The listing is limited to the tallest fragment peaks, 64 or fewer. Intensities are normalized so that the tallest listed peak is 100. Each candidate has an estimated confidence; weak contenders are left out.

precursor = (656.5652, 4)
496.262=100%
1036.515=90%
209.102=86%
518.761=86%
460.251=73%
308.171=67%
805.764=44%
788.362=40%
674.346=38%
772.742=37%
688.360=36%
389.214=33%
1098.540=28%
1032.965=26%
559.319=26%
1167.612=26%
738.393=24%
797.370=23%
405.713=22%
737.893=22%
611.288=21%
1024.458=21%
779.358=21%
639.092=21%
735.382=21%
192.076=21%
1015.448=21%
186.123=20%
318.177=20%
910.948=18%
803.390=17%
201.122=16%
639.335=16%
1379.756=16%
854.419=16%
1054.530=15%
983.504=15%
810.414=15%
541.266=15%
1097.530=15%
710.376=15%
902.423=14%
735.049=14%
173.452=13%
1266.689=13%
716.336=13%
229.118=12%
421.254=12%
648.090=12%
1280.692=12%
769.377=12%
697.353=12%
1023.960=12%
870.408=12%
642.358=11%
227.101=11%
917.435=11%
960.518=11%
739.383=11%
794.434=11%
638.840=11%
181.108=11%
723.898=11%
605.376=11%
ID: EVVGDDHIGHINYSGLNEDVAAGNK
Conf.: 0.90
Chemical formula: C111H171N33O41 | Error: +0.3 ppm | Explained intensity: 30% | Bonds covered: 10 of 24 | Protein match: Pyruvate kinase (pyk, C0CWU7) | Residues: 97-121 | Organism: [Clostridium] asparagiforme | Neutral mass: 2622.232 Da | Residues whose order the peaks leave open: E1-V2, V3-G15, N24-K25
Labelled peaks: a2 201.12, b2 229.12, internal HIG 308.17, y3 318.18, y4 389.21, internal IGHI 421.25, y5 460.25, y6 559.32, y7 674.35, b13-H2O(2+) 716.34, b23(3+) 788.36, b15(2+) 797.37, y8 803.39, b17-NH3(2+) 902.42, y9 917.44, b19-H2O(2+) 1023.96, b19-NH3(2+) 1024.46, b19(2+) 1032.97

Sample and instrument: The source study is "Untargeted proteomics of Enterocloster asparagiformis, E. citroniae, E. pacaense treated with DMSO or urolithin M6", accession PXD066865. Conditions of this sample: material: cell lysate; treatment: vehicle (DMSO); time: 4 h. The peptides come from proteins digested with trypsin. Recorded on Orbitrap Fusion.